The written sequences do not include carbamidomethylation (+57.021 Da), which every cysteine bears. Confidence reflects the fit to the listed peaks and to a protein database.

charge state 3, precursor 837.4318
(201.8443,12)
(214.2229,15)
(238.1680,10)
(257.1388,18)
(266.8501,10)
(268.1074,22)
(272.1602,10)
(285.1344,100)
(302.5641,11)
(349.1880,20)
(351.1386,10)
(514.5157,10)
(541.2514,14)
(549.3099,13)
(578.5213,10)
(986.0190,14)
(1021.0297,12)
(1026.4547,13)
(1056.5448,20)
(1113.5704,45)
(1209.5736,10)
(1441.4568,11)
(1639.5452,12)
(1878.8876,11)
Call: FHNAAGQVQELPRDAVLDSLAMK
Match probability: 0.90
PTMs: none | Mass error: -0.5 ppm | Explained intensity: 58% | Protein: LTD domain-containing protein (ASPBRDRAFT_61553, A0A1L9V2F2) | Location: 293-315 | Organism: Aspergillus brasiliensis | Observed mass: 2509.274 Da | Residues the ladder does not order: F1-H2, G6-D18, S19-L20, A21-K23
Ion assignments:
349.1880	y3 +AMK
549.3099	y5 +SL
1021.0297	y19++
1056.5448	y20++ +A
1113.5704	y21++ +N
285.1344	b2 +FH
541.2514	b5 +NAA
257.1388	a2
272.1602	SLA internal

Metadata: Species of origin: Aspergillus brasiliensis CBS 101740. Conditions of this sample: strain: CBS 101740; material: conidia; treatment: pulsed light; dose: 1.24 J/cm2. Digestion protease: trypsin. Tandem mass spectra were obtained on Q Exactive HF.